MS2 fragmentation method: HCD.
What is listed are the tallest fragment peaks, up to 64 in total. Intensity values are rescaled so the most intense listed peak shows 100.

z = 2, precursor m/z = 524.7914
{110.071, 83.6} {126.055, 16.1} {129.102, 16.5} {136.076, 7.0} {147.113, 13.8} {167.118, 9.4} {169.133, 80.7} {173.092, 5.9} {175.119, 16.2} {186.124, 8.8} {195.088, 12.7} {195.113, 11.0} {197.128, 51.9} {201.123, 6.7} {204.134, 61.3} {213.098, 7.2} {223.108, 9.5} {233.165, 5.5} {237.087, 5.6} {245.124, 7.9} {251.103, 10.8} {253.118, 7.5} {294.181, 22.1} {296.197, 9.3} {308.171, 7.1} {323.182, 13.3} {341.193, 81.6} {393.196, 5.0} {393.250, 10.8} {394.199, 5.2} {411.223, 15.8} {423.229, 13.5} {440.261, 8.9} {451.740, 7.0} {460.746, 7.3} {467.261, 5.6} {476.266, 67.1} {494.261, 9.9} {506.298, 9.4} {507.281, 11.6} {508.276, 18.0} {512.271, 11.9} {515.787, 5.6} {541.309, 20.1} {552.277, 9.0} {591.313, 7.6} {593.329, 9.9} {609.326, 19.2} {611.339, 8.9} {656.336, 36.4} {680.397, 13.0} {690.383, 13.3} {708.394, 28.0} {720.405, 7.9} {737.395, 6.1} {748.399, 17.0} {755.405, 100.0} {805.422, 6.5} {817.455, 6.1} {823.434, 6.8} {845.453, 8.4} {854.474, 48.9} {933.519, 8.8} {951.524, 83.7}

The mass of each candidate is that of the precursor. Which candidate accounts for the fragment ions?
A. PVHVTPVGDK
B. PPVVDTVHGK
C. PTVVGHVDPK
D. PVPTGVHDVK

Best fit: B
b and y ions matched in the spectrum: 5 for A, 19 for B, 6 for C and 7 for D.

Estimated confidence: 0.99
Interpreted peaks:
110.071: Imm-H
129.102: y(1)-18
147.113: y(1)
167.118: a(2)
169.133: PV-28 internal
186.124: y(2)-18
195.088: HG internal
195.113: b(2)
197.128: PV internal
201.123: TV internal
204.134: y(2)
294.181: b(3)
296.197: PVV internal
323.182: y(3)-18
341.193: y(3)
393.250: b(4)
411.223: PVVD internal
423.229: b(8)^2
440.261: y(4)
451.740: b(9)^2
467.261: y(9)-18^2
476.266: y(9)^2
508.276: b(5)
512.271: PVVDT internal
515.787: parent-18^2
541.309: y(5)
591.313: b(6)-18
609.326: b(6)
611.339: PVVDTV internal
656.336: y(6)
680.397: a(7)
690.383: b(7)-18
708.394: b(7)
737.395: y(7)-18
755.405: y(7)
817.455: a(8)
845.453: b(8)
854.474: y(8)
933.519: y(9)-18
951.524: y(9)